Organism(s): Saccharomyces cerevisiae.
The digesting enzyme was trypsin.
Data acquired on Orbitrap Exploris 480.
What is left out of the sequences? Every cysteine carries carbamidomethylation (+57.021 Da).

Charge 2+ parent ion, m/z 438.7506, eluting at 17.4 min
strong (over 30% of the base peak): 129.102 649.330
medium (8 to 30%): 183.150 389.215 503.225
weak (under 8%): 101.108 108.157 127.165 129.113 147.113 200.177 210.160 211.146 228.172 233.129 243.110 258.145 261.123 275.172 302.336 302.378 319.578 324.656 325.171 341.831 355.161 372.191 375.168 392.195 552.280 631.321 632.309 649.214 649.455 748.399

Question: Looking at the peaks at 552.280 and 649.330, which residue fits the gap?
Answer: Gap: 97.050 | Match: proline (P) | Residue mass: 97.053

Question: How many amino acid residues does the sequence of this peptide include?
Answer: Residue count: 7.

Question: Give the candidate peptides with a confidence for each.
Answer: KVPYNQK [0.99]

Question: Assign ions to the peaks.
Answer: 101.108 a1 | 129.102 y1-18 | 147.113 y1 | 200.177 a2 | 210.160 b2-18 | 211.146 b2-17 | 228.172 b2 | 233.129 internal-PY-28 | 243.110 internal-NQ | 258.145 y2-17 | 261.123 internal-PY | 275.172 y2 | 325.171 y5^2 | 372.191 y3-17 | 375.168 internal-PYN | 389.215 y3 | 503.225 internal-PYNQ | 552.280 y4 | 632.309 y5-17 | 649.330 y5 | 748.399 y6

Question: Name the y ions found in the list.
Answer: y1, y2, y3, y4, y5 and y6.

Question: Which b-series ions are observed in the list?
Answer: b2.